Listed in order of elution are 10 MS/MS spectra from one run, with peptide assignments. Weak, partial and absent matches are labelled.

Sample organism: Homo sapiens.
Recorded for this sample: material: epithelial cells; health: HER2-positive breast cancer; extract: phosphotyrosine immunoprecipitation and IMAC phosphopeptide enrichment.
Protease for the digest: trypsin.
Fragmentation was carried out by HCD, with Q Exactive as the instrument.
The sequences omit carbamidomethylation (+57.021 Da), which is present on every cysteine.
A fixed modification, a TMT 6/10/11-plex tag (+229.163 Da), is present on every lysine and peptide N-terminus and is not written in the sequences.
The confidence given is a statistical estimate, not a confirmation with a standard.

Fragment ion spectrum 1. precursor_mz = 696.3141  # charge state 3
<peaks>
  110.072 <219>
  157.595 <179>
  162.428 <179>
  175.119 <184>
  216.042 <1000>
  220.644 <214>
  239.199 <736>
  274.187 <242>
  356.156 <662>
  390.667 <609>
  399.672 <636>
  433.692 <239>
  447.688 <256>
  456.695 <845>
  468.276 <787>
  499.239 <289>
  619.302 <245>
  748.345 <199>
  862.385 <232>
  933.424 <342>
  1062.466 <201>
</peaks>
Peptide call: THY(+79.97)SNIEANESEEVR (prob. 95%)
Calculated mass: 2085.9207 Da
Precursor mass error: -0.1 ppm
From protein: Calpain small subunit 1 (CAPNS1, P04632)
Taxon: Homo sapiens
Peak annotations: {"175.119": "y1", "274.187": "y2", "619.302": "y5", "748.345": "y6", "862.385": "y7", "933.424": "y8", "1062.466": "y9", "468.276": "b2", "356.156": "b3++", "399.672": "b4++", "456.695": "b5++", "390.667": "b4-H2O++", "447.688": "b5-H2O++", "110.072": "imm. H", "216.042": "imm. Y(ph)"}

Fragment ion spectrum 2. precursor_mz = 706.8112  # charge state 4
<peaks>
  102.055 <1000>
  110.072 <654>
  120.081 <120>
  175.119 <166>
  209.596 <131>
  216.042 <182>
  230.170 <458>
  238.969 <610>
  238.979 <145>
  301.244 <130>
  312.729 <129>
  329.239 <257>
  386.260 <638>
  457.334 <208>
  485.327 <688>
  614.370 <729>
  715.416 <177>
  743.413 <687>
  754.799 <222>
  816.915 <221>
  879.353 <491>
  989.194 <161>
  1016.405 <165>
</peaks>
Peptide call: VGVEEPSEEDQNEHHWQY(+79.97)FR (prob. 90%)
Calculated mass: 2823.2129 Da
Precursor mass error: +1.0 ppm
From protein: Sodium/hydrogen exchanger 7 (SLC9A7, Q96T83)
Taxon: Homo sapiens
Peak annotations: {"175.119": "y1", "879.353": "y5", "1016.405": "y6", "329.239": "b1", "386.260": "b2", "485.327": "b3", "614.370": "b4", "743.413": "b5", "301.244": "a1", "457.334": "a3", "715.416": "a5", "102.055": "imm. E", "110.072": "imm. H", "120.081": "imm. F", "216.042": "imm. Y(ph)", "230.170": "cleaved tag"}

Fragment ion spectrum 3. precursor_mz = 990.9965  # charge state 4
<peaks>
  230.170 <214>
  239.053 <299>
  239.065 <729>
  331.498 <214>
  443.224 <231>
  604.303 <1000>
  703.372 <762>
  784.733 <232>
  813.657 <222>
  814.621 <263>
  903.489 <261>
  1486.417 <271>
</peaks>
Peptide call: ERIY(+79.97)LEENPEKSETIQDTDTQSLVGSPSTR (prob. 35%) or ERIYLEENPEKS(+79.97)ETIQDTDTQSLVGSPSTR (prob. 5%) or ERIYLEENPEKSETIQDT(+79.97)DTQSLVGSPSTR (prob. 5%) or ERIYLEENPEKSETIQDTDT(+79.97)QSLVGSPSTR (prob. 5%) or other (prob. 50%)
Too few site-determining ions to place the modification firmly.
Peak annotations (top candidate): {"604.303": "y6", "703.372": "y7", "903.489": "y9", "443.224": "y4-NH3", "230.170": "cleaved tag"}

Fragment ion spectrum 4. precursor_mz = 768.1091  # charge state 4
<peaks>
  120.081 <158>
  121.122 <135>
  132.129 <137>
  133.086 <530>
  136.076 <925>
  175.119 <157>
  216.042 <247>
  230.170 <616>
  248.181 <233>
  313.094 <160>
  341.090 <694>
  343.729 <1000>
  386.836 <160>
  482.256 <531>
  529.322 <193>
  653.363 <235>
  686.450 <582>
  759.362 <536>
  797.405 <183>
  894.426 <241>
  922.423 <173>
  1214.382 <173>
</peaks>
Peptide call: HDYNYPY(+79.97)VDSSDFGLGEDPKGR (prob. 80%) or other (prob. 20%)
Peak annotations: {"175.119": "y1", "686.450": "y4", "343.729": "y4++", "797.405": "y13++", "482.256": "b2", "759.362": "b4", "922.423": "b5", "894.426": "a5", "313.094": "internal-PY(+79.97)-CO", "341.090": "internal-PY(+79.97)", "120.081": "imm. F", "136.076": "imm. Y", "216.042": "imm. Y(ph)", "230.170": "cleaved tag"}

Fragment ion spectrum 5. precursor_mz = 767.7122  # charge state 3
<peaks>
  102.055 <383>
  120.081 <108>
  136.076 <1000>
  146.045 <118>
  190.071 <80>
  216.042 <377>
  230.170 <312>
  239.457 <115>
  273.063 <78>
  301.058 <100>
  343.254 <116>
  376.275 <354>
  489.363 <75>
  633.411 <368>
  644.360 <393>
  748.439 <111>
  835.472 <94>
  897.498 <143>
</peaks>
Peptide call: LWDPVGY(+79.97)YYSDGSLK (prob. 35%) or LWDPVGYY(+79.97)YSDGSLK (prob. 35%) or LWDPVGYYY(+79.97)SDGSLK (prob. 25%)
Too few site-determining ions to place the modification firmly.
From protein: Semaphorin-4C (SEMA4C, Q9C0C4)
Taxon: Homo sapiens
Peak annotations (top candidate): {"376.275": "y1", "489.363": "y2", "633.411": "y4", "748.439": "y5", "835.472": "y6", "343.254": "b1", "644.360": "b3", "897.498": "b6", "273.063": "internal-GY(+79.97)-CO", "301.058": "internal-GY(+79.97)", "136.076": "imm. Y", "216.042": "imm. Y(ph)", "230.170": "cleaved tag"}

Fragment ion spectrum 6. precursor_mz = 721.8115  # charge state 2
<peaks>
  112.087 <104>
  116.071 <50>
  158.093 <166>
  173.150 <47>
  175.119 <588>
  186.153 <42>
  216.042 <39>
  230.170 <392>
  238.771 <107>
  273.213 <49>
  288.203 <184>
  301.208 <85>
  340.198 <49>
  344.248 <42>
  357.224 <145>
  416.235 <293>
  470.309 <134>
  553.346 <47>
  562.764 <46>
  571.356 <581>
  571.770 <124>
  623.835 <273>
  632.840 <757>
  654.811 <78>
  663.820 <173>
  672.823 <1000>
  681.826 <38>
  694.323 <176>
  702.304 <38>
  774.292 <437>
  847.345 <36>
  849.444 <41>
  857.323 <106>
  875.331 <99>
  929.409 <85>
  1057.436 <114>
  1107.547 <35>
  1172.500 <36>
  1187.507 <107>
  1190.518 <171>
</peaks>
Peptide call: ADY(+79.97)DTLS(+79.97)LR (prob. 99%)
Calculated mass: 1441.6094 Da
Precursor mass error: -0.7 ppm
From protein: Plakophilin-3 (PKP3, Q9Y446)
Taxon: Homo sapiens
Peak annotations: {"175.119": "y1", "288.203": "y2", "301.208": "b1", "416.235": "b2", "774.292": "b4", "875.331": "b5", "158.093": "y1-NH3", "357.224": "y3-H3PO4", "470.309": "y4-H3PO4", "571.356": "y5-H3PO4", "929.409": "y7-H3PO4", "857.323": "b5-H2O", "1057.436": "b7-H3PO4", "273.213": "a1", "847.345": "a5", "672.823": "prec-H3PO4++", "112.087": "imm. R-NH3", "216.042": "imm. Y(ph)", "230.170": "cleaved tag"}

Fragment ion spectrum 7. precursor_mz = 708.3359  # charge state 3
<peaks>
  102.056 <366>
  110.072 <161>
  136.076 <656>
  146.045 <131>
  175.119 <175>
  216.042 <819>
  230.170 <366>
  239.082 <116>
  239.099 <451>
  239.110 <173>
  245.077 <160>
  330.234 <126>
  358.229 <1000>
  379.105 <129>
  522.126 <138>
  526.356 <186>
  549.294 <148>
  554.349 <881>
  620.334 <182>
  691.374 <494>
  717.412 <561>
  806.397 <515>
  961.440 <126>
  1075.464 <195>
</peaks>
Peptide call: QPVYY(+79.97)DELDAASSSLR (prob. 95%)
Calculated mass: 2121.9823 Da
Precursor mass error: +1.7 ppm
From protein: Pleckstrin homology domain-containing family A member 6 (PLEKHA6, Q9Y2H5)
Taxon: Homo sapiens
Peak annotations: {"175.119": "y1", "549.294": "y5", "620.334": "y6", "691.374": "y7", "806.397": "y8", "358.229": "b1", "554.349": "b3", "717.412": "b4", "1075.464": "b6", "330.234": "a1", "526.356": "a3", "245.077": "internal-DE", "522.126": "internal-YY(+79.97)D", "102.056": "imm. E", "136.076": "imm. Y", "216.042": "imm. Y(ph)", "230.170": "cleaved tag"}

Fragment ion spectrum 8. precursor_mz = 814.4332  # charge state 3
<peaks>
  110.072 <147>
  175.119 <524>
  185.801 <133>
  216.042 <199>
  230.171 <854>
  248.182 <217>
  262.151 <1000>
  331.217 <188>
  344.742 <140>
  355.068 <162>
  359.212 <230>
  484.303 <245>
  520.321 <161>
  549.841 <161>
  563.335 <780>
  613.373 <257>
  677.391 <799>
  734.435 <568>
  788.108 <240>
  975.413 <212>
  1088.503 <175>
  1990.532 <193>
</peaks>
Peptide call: EKPPGASVELVEY(+79.97)LESR (prob. 90%)
Calculated mass: 2440.2657 Da
Precursor mass error: +5.0 ppm
From protein: Ubiquitin carboxyl-terminal hydrolase 43 (USP43, Q70EL4)
Taxon: Homo sapiens
Peak annotations: {"175.119": "y1", "262.151": "y2", "975.413": "y7", "1088.503": "y8", "359.212": "b1", "484.303": "b5++", "563.335": "b7++", "677.391": "b9++", "331.217": "a1", "216.042": "imm. Y(ph)", "230.171": "cleaved tag"}

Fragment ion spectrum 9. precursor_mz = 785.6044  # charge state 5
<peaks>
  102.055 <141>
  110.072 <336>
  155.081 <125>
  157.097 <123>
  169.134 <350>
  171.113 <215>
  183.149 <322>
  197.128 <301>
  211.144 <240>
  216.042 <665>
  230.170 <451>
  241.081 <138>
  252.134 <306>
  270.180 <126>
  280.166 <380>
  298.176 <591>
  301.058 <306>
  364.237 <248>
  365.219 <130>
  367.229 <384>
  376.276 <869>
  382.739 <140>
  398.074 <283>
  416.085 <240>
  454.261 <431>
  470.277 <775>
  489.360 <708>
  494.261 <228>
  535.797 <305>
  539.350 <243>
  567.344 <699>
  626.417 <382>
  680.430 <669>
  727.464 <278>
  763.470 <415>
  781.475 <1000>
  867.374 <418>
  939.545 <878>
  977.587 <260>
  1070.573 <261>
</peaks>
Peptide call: HSLLTPVT(+79.97)PLSPPGLEEEDVNGYVMPDTHLK (prob. 60%) or HSLLTPVTPLS(+79.97)PPGLEEEDVNGYVMPDTHLK (prob. 30%)
Too few site-determining ions to place the modification firmly.
From protein: Receptor tyrosine-protein kinase erbB-3 (ERBB3, P21860)
Taxon: Homo sapiens
Peak annotations (top candidate): {"376.276": "y1", "489.360": "y2", "626.417": "y3", "727.464": "y4", "364.237": "y4++", "939.545": "y6", "470.277": "y6++", "535.797": "y7++", "367.229": "b1", "454.261": "b2", "567.344": "b3", "680.430": "b4", "781.475": "b5", "763.470": "b5-H2O", "539.350": "a3", "155.081": "internal-PG", "169.134": "internal-PV-CO", "171.113": "internal-GL", "183.149": "internal-PL-CO", "197.128": "internal-PV", "211.144": "internal-PL", "252.134": "internal-PPG", "280.166": "internal-TPV-H2O", "298.176": "internal-TPV", "365.219": "internal-PPGL", "494.261": "internal-PPGLE", "102.055": "imm. E", "110.072": "imm. H", "230.170": "cleaved tag"}

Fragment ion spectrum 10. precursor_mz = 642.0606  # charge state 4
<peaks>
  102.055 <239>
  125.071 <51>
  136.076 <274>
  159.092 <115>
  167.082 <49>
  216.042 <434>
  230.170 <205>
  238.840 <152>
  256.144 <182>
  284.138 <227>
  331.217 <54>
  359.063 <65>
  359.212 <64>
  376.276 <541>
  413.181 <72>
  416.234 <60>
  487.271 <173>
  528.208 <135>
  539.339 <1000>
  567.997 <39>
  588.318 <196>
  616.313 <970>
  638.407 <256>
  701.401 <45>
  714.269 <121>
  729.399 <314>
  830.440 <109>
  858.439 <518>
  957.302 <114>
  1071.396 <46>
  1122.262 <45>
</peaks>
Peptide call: EGAEIEPWEDADY(+79.97)LVYK (prob. 99%)
Calculated mass: 2564.2129 Da
Precursor mass error: +0.1 ppm
From protein: USP6 N-terminal-like protein (USP6NL, Q92738)
Taxon: Homo sapiens
Peak annotations: {"376.276": "y1", "539.339": "y2", "638.407": "y3", "359.212": "b1", "416.234": "b2", "487.271": "b3", "616.313": "b4", "729.399": "b5", "858.439": "b6", "331.217": "a1", "588.318": "a4", "701.401": "a5", "830.440": "a6", "256.144": "internal-PW-CO", "284.138": "internal-PW", "359.063": "internal-DY(+79.97)", "413.181": "internal-EPW", "528.208": "internal-PWED", "714.269": "internal-PWEDAD", "102.055": "imm. E", "136.076": "imm. Y", "159.092": "imm. W", "216.042": "imm. Y(ph)", "230.170": "cleaved tag"}